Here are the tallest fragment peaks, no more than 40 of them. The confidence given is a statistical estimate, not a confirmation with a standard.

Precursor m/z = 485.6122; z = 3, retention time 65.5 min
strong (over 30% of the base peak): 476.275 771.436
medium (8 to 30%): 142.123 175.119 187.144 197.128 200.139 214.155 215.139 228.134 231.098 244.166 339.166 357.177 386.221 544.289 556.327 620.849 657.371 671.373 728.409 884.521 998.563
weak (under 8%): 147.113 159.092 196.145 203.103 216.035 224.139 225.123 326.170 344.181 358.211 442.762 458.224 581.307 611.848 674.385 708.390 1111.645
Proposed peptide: ITELNLPEELKR
Estimated confidence: near certain
PTMs: none
Elemental formula: C64H111N17O21
Theoretical neutral mass: 1453.8140 Da
Precursor mass error: +0.5 ppm
Backbone bonds with an ion: 8 of 11
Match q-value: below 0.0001
Measured neutral mass: 1453.815 Da
Matched peaks:
- 175.119: y1
- 674.385: y5
- 771.436: y6
- 386.221: y6^2+
- 884.521: y7
- 442.762: y7^2+
- 998.563: y8
- 1111.645: y9
- 556.327: y9^2+
- 620.849: y10^2+
- 671.373: y11^2+
- 215.139: b2
- 344.181: b3
- 200.139: y3-NH3^2+
- 611.848: y10-H2O^2+
- 197.128: b2-H2O
- 326.170: b3-H2O
- 187.144: a2
- 203.103: TE-CO internal
- 228.134: LN internal
- 231.098: TE internal
- 339.166: ELN-H2O internal
- 357.177: ELN internal
- 458.224: TELN internal
Probably co-isolated: QLALWNPK (2+, m/z 485.28): y1 147.113, y2 244.166, y3 358.211, y4 544.289, y5 657.371, y6 728.409

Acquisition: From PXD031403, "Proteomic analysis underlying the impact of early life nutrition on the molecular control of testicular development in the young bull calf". The sample under study is from Bos taurus. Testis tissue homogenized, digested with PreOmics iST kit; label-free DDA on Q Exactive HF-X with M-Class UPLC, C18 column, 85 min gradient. Sample conditions: material: testes parenchyma. The proteins were cleaved with trypsin. MS/MS fragmentation: HCD.